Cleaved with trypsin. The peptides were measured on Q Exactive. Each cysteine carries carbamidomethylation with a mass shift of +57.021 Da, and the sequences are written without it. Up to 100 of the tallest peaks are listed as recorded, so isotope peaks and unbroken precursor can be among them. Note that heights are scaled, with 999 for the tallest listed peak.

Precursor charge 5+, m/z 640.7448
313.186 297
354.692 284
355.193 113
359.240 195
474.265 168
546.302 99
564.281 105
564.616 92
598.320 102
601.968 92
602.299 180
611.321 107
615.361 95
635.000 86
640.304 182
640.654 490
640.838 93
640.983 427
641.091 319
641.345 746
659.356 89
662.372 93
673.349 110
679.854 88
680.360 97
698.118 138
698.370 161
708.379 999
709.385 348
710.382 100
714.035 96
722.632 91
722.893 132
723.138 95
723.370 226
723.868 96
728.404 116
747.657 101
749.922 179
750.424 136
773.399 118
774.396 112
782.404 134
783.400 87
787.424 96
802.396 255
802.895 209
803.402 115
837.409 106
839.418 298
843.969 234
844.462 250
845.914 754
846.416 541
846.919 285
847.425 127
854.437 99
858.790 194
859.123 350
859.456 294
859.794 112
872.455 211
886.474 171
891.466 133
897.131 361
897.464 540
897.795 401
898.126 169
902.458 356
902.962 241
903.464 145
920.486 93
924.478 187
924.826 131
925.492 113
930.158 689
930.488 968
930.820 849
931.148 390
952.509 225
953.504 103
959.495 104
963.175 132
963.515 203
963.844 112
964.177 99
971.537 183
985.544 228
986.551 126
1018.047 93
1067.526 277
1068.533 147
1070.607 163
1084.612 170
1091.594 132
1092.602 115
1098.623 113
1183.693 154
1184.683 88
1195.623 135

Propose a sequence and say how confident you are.
NVVVVDGVRTPFLLSGTSYKDLMPHDLAR
Probability correct: 99%

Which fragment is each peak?
708.379: y6, 930.488: y25^3 M+1, 930.820: y25^3 M+2, 845.914: y15^2, 930.158: y25^3, 846.416: y15^2 M+1, 897.464: y24^3 M+1, 897.795: y24^3 M+2, 931.148: y25^3 M+3, 897.131: y24^3, 902.458: y16^2, 859.123: y23^3 M+1, 709.385: y6 M+1, 839.418: y7, 313.186: b3, 859.456: y23^3 M+2, 846.919: y15^2 M+2, 354.692: y6^2, 1067.526: y9, 802.396: y14^2, 902.962: y16^2 M+1, 723.370: y12^2, 952.509: y8, 802.895: y14^2 M+1, 963.515: y26^3 M+1, 359.240: y3, 858.790: y23^3, 602.299: y16^3 M+1, 898.126: y24^3 M+3, 474.265: y4, 1068.533: y9 M+1, 903.464: y16^2 M+2, 1195.623: y10, 963.175: y26^3, 847.425: y15^2 M+3, 803.402: y14^2 M+2, 355.193: y6^2 M+1, 963.844: y26^3 M+2, 859.794: y23^3 M+3, 611.321: y5, 837.409: y15-NH3^2, 564.281: y15^3, 953.504: y8 M+1, 598.320: y10^2, 710.382: y6 M+2, 964.177: y26^3 M+3, 680.360: y11^2 M+1, 723.868: y12^2 M+1, 564.616: y15^3 M+1, 601.968: y16^3, 679.854: y11^2

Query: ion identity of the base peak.
The peak at m/z 708.379 is y6: the last 6 residues (PHDLAR), charge 1+.

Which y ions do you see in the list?
y3, y4, y5, y6, y7, y8, y9, y10, y11, y12, y14, y15, y16, y23, y24, y25 and y26.

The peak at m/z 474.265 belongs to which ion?
The ion observed at m/z 474.265 is y4. It represents the last 4 residues (DLAR), charge 1+.

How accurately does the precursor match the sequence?
The error is +0.5 ppm relative to the theoretical m/z of 640.7445.